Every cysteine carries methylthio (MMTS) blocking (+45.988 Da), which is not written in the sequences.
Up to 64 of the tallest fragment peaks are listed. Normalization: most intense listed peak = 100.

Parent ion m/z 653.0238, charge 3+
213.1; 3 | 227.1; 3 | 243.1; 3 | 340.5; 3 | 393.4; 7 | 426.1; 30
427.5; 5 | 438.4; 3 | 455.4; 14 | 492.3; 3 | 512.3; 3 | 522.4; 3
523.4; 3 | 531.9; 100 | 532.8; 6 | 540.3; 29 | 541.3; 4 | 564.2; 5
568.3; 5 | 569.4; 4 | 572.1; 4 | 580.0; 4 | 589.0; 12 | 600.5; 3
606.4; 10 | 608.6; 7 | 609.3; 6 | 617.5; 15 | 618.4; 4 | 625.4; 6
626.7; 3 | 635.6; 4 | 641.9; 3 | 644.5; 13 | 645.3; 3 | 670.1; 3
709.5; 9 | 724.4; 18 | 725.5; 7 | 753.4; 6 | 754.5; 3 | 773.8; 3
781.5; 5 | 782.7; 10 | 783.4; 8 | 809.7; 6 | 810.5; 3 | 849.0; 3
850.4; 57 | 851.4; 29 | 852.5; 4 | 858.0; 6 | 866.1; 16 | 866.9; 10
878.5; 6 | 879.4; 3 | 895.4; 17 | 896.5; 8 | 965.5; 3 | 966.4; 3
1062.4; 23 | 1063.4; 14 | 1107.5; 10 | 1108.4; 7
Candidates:
1. IILAELAGNPDPFNVFAR 99%
Chemical formula: C91H141N23O25 | Error: +1.4 ppm | Share of listed intensity explained: 70% | Bond coverage: 10 of 17 | Protein: Cytochrome c oxidase subunit 5B, mitochondrial (BEMITA_LOCUS4124, A0A9P0A625) | Position in protein: 50-67 | Taxon: Bemisia tabaci | Measured neutral mass: 1956.050 Da
Identified fragments:
213.1; 3 "none" | 227.1; 3 "b2+" | 243.1; 3 "none" | 340.5; 3 "none" | 393.4; 7 "none" | 426.1; 30 "y7++"
427.5; 5 "none" | 438.4; 3 "none" | 455.4; 14 "none" | 492.3; 3 "y4+" | 512.3; 3 "none" | 522.4; 3 "b5-H2O+"
523.4; 3 "none" | 531.9; 100 "y9++" | 532.8; 6 "none" | 540.3; 29 "b5+" | 541.3; 4 "b5+ 13C" | 564.2; 5 "none"
568.3; 5 "none" | 569.4; 4 "none" | 572.1; 4 "none" | 580.0; 4 "none" | 589.0; 12 "y10++" | 600.5; 3 "none"
606.4; 10 "y5+" | 608.6; 7 "none" | 609.3; 6 "none" | 617.5; 15 "y11++" | 618.4; 4 "none" | 625.4; 6 "none"
626.7; 3 "none" | 635.6; 4 "none" | 641.9; 3 "none" | 644.5; 13 "none" | 645.3; 3 "none" | 670.1; 3 "none"
709.5; 9 "y13++" | 724.4; 18 "b7+" | 725.5; 7 "b7+ 13C" | 753.4; 6 "none" | 754.5; 3 "none" | 773.8; 3 "none"
781.5; 5 "b8+" | 782.7; 10 "b15++" | 783.4; 8 "none" | 809.7; 6 "none" | 810.5; 3 "none" | 849.0; 3 "none"
850.4; 57 "y7+" | 851.4; 29 "y7+ 13C" | 852.5; 4 "none" | 858.0; 6 "none" | 866.1; 16 "y16++" | 866.9; 10 "none"
878.5; 6 "none" | 879.4; 3 "none" | 895.4; 17 "b9+" | 896.5; 8 "b9+ 13C" | 965.5; 3 "y8+" | 966.4; 3 "none"
1062.4; 23 "y9+" | 1063.4; 14 "y9+ 13C" | 1107.5; 10 "b11+" | 1108.4; 7 "b11+ 13C"

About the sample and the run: Taxon: Bemisia tabaci. Recorded for this sample: material: whole adult insects; medium: cotton seedlings. For digestion, trypsin was used. The peptides were measured on LTQ Orbitrap Velos. Fragment tolerance: 0.5 m/z.